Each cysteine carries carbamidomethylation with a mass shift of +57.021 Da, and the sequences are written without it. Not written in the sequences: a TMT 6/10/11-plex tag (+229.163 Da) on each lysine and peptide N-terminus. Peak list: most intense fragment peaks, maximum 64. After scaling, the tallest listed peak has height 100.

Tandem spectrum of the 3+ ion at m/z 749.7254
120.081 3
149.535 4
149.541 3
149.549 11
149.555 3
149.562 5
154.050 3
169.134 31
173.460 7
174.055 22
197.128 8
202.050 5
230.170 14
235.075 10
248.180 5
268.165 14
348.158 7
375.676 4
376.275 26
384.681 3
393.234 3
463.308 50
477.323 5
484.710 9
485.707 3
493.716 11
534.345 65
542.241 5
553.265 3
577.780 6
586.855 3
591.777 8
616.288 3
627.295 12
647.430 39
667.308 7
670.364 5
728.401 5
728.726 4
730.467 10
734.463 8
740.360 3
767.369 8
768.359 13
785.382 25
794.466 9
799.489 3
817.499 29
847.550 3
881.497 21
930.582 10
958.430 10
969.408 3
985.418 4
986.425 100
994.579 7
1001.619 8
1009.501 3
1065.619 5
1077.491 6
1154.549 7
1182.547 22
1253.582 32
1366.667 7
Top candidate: YCNTW(diox)PVAISM(ox)LASK
How sure: 0.90
Modifications: dioxidation on W5 and oxidation on M11 | Error: +2.8 ppm | Share of listed intensity explained: 72% | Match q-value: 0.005 | From protein: Sorbitol dehydrogenase (SORD, Q00796) | Location: 300-314 | Measured neutral mass: 2246.154 Da | Order taken from the database: P6-V7
Fragment ions: PV-CO internal = 169.134; PV internal = 197.128; cleaved tag = 230.170; SM(ox) internal = 235.075; PVA internal = 268.165; ISM(ox) internal = 348.158; y1+ = 376.275; b1+ = 393.234; y2+ = 463.308; y3+ = 534.345; b2+ = 553.265; y4+ = 647.430; b3+ = 667.308; y5-CH4SO+ = 730.467; a4+ = 740.360; b4+ = 768.359; y5+ = 794.466; y6-CH4SO+ = 817.499; y6+ = 881.497; y7-CH4SO+ = 930.582; a5+ = 958.430; b5+ = 986.425; y7+ = 994.579; y8-CH4SO+ = 1001.619; y8+ = 1065.619; a7+ = 1154.549; b7+ = 1182.547; b8+ = 1253.582; b9+ = 1366.667

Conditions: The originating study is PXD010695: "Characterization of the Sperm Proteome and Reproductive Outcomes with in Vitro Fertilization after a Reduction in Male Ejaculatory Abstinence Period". Species of origin: Homo sapiens. Conditions of this sample: material: sperm from semen; clinical group: normal. The protease here was trypsin. The spectra come from Orbitrap Fusion, and fragmentation was by HCD.